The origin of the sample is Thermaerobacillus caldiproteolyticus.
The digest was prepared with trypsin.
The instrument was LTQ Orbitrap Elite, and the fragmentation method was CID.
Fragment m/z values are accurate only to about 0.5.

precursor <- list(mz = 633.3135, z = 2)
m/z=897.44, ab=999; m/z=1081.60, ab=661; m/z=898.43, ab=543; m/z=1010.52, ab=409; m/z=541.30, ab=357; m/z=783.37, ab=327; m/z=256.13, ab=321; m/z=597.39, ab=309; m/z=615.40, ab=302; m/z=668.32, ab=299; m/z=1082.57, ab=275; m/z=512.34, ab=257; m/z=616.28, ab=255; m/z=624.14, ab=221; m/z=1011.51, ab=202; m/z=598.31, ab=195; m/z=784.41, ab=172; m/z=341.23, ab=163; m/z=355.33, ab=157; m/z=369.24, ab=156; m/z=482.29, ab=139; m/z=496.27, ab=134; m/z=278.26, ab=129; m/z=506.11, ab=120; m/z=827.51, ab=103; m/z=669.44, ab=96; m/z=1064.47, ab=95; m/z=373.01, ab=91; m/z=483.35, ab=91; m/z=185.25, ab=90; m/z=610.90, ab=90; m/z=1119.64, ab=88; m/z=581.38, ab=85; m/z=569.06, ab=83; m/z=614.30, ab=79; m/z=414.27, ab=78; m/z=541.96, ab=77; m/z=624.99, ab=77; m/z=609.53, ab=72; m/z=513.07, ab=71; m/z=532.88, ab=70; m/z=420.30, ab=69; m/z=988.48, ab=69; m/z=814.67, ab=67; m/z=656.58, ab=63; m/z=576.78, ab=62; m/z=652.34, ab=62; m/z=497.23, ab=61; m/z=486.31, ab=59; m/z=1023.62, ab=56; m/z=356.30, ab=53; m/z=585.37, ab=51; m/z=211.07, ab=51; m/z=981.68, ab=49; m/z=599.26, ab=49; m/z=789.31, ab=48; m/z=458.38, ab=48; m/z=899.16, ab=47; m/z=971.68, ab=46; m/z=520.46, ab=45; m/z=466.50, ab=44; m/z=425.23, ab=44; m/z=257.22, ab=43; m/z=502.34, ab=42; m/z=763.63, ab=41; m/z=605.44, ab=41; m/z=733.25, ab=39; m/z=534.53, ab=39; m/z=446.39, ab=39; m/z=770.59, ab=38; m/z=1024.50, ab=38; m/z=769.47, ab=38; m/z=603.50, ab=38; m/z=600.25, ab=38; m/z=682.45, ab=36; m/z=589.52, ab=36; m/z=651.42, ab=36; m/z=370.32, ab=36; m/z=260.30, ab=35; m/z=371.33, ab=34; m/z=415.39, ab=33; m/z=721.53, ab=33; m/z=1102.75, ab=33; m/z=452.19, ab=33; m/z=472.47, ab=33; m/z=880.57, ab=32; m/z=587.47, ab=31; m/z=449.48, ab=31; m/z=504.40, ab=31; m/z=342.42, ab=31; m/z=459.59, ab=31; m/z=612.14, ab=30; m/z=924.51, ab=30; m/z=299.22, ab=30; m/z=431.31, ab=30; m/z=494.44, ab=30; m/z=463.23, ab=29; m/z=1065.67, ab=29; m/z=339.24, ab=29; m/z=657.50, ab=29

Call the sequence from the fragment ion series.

The precursor m/z of 633.3135 at charge 2+ translates to a neutral mass of 1264.612 Da.

The y series is read from the C-terminus and starts from water plus a proton (19.018):
y2 278.26: +259.24 = perhaps C(+57.02) + V, or K/Q + M (order unknown)
y3 425.23: +146.97 = F
y4 482.29: +57.06 = G
y5 597.39: +115.10 = D
y6 668.32: +70.93 = A
y7 783.37: +115.05 = D
y8 897.44: +114.07 = N
y9 1010.52: +113.08 = L/I
y10 1081.60: +71.08 = A
Subtracting the last y ion from MH+: 184.02 = perhaps A + L/I, or P + S (order unknown)

b ladder (N-terminus first), start = proton (1.007):
b2 185.25: +184.24 = perhaps A + L/I, or P + S (order unknown)
b3 256.13: +70.88 = A
b4 369.24: +113.11 = L/I
b5 483.35: +114.11 = N
b(n) 669.44: +186.09 = perhaps W, or A + D, or E + G, or S + V (order unknown)
b(n) 988.48: +319.04 = perhaps R + Y (order unknown)
b(n) 1119.64: +131.16 = M
Subtracting water and the last b ion from MH+: 127.97 = K/Q

What the steps support is {184.24}ALNDADGFM(K/Q); they leave the rest open. Read L as L or I.

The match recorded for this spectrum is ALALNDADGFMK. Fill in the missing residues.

The gap of 184.24 is AL, calculated 184.121.
Whole peptide: calculated 1264.612 Da, measured 1264.612.

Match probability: 99%
Fragment assignments: y8 897.44 | y10 1081.60 | y8 13C 898.43 | y9 1010.52 | y10++ 541.30 | y7 783.37 | b3 256.13 | y5 597.39 | y6 668.32 | y10 13C 1082.57 | y9 13C 1011.51 | a4 341.23 | b4 369.24 | y4 482.29 | y2 278.26 | y9++ 506.11 | b7 669.44 | y10-NH3 1064.47 | b5 483.35 | b2 185.25 | b11 1119.64 | b6-NH3 581.38 | b10 988.48 | b7-NH3 652.34 | y3 425.23 | b4 13C 370.32 | y10-NH3 13C 1065.67